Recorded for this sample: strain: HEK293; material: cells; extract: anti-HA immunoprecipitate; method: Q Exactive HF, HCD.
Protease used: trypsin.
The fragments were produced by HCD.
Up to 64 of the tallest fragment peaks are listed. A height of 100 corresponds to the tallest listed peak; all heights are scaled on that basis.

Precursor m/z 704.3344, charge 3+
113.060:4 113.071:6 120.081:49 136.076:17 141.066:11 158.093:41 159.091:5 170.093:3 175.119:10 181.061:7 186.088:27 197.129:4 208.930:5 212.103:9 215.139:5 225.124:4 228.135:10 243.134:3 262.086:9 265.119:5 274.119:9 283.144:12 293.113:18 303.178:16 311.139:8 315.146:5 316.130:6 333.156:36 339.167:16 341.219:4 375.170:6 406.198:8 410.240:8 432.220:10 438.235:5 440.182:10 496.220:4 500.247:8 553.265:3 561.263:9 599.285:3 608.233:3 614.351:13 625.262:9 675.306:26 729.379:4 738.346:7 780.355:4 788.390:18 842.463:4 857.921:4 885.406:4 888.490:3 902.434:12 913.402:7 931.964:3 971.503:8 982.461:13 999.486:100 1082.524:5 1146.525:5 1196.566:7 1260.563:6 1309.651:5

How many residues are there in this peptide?
Residues: 17.

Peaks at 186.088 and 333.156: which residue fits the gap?
A residue mass of 147.068, that of phenylalanine (F), matches the observed gap of 147.068.

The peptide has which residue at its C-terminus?
Arginine, R.

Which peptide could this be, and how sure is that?
1. NAFYEILNM[Oxidation]PNLNEEQR | 99%

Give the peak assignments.
175.119: y1, 303.178: y2, 432.220: y3, 561.263: y4, 675.306: y5, 788.390: y6, 902.434: y7, 999.486: y8, 500.247: y8++, 1146.525: y9, 1260.563: y10, 186.088: b2, 333.156: b3, 496.220: b4, 625.262: b5, 738.346: b6, 885.406: y7-NH3, 982.461: y8-NH3, 1082.524: y9-CH4SO, 1196.566: y10-CH4SO, 1309.651: y11-CH4SO, 315.146: b3-H2O, 316.130: b3-NH3, 608.233: b5-NH3, 158.093: a2, 212.103: internal PN, 215.139: internal EI-CO, 225.124: internal EI-H2O, 228.135: internal LN, 243.134: internal EI, 262.086: internal NM[Oxidation], 265.119: internal YE-CO, 283.144: internal FY-CO, 293.113: internal YE, 311.139: internal FY, 341.219: internal ILN, 375.170: internal LNM[Oxidation], 406.198: internal YEI, 440.182: internal FYE, 553.265: internal FYEI, 120.081: imm(F), 136.076: imm(Y)

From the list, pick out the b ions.
b2, b3, b4, b5 and b6.